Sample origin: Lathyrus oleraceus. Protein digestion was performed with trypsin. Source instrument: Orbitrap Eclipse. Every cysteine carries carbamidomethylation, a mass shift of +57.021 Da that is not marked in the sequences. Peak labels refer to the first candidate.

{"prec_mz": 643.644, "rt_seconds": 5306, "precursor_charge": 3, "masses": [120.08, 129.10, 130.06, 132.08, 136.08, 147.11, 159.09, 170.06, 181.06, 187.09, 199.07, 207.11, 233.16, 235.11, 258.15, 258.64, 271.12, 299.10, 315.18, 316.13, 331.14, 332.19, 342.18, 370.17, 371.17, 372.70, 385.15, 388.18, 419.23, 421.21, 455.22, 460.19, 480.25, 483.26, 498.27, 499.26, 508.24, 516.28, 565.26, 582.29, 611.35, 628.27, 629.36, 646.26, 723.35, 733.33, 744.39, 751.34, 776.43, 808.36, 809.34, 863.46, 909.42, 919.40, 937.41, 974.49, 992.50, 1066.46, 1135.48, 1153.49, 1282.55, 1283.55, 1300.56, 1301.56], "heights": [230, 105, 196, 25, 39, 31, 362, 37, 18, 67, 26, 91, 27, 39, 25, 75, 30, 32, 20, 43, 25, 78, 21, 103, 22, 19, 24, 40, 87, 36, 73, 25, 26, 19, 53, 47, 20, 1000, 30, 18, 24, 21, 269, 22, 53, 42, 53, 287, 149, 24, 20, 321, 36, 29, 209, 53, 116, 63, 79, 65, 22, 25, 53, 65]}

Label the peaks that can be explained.
mz,ion
147.11,y1
332.19,y3
419.23,y4
516.28,y5
258.64,y5^2
629.36,y6
315.18,y6^2
776.43,y7
863.46,y8
992.50,y9
421.21,b3
508.24,b4
565.26,b5
751.34,b6
937.41,b7
1066.46,b8
1153.49,b9
1300.56,b10
129.10,y1-18
258.15,y2-17
498.27,y5-18
499.26,y5-17
611.35,y6-18
974.49,y9-18
733.33,b6-18
919.40,b7-18
1135.48,b9-18
1282.55,b10-18
1283.55,b10-17
723.35,a6
909.42,a7
207.11,internal SF-28
235.11,internal SF
316.13,internal WE
331.14,internal SGW
370.17,internal PSGQ
460.19,internal ESGW
120.08,Imm-F
136.08,Imm-Y
159.09,Imm-W
1301.56,b10 isotope

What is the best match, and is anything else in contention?
KYESGWWESFLPSGQK
Probability correct: 99%

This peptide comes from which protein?
Uncharacterized protein (KIW84_054176, A0A9D5AHZ8, Pisum sativum), residues 205 to 220.